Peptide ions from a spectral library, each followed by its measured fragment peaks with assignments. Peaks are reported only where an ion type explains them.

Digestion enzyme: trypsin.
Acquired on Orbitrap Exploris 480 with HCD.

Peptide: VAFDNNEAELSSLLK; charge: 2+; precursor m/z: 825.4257
120.080 [1000](imm F) 129.101 [476](y1-H2O) 130.085 [89](y1-NH3) 143.117 [282](a2) 147.112 [239](y1) 171.111 [419](b2)
260.194 [148](y2) 334.135 [77](int AFD) 460.310 [75](y4) 547.340 [130](y5) 660.424 [132](y6) 789.466 [124](y7)
860.502 [262](y8) 989.542 [155](y9) 1103.582 [98](y10) 1217.626 [95](y11) 1218.624 [100](y11 13C) 1332.651 [159](y12)
Estimated confidence: 99%

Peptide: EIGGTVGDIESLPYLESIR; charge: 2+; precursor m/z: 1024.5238
136.074 [407](imm Y) 159.075 [97](int GT) 171.111 [109](int IG) 173.127 [103](int TV-CO) 175.117 [178](y1) 198.086 [130](int GGT-H2O)
201.121 [197](int TV) 215.137 [406](a2) 216.096 [140](int GGT) 228.133 [110](int IGG) 229.117 [127](int DI) 243.132 [128](b2)
272.122 [88](int VGD) 286.139 [84](int GDI) 375.231 [145](y3) 440.208 [196](b5-H2O) 504.272 [119](y4) 539.278 [187](b6-H2O)
617.360 [97](y5) 729.331 [112](b8) 877.469 [1000](y7) 990.556 [174](y8) 1077.585 [447](y9) 1188.603 [82](y10-H2O)
1206.623 [500](y10) 1319.709 [328](y11) 1491.754 [963](y13) 1590.821 [266](y14) 1805.919 [90](y17)
Estimated confidence: 90%